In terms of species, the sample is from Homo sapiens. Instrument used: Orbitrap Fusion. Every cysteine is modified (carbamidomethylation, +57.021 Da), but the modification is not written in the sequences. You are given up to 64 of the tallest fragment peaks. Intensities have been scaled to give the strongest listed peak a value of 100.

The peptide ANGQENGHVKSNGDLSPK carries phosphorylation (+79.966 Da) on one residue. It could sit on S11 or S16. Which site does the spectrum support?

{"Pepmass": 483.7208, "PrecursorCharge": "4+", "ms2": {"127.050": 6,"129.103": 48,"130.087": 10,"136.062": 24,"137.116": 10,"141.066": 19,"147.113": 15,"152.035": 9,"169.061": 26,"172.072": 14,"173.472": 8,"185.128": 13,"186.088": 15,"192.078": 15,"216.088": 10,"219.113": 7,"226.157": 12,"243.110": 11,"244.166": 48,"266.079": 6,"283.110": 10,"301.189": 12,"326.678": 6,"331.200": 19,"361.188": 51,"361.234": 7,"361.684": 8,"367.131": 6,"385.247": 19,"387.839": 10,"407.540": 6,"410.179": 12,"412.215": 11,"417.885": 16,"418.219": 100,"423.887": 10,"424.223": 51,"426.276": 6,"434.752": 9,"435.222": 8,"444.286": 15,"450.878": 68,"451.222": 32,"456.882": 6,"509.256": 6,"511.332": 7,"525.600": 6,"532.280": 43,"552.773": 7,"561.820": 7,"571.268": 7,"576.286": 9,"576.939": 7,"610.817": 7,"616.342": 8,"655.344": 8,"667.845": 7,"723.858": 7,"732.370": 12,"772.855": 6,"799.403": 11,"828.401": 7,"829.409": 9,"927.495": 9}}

A fit to y3 at 331.200 and y4 at 444.286 is obtained with S11 and not with S16. With the modification at S11, the peptide reads ANGQENGHVKS(+79.97)NGDLSPK.

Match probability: 98%
What each peak is: 147.11 = y1; 244.17 = y2; 331.20 = y3; 444.29 = y4; 186.09 = b2; 243.11 = b3; 129.10 = y1-H2O; 130.09 = y1-NH3; 226.16 = y2-H2O; 426.28 = y4-H2O; 799.40 = y8-H3PO4; 927.50 = y9-H3PO4; 667.85 = y13-H3PO4 2+; 732.37 = y14-H3PO4 2+; 169.06 = b2-NH3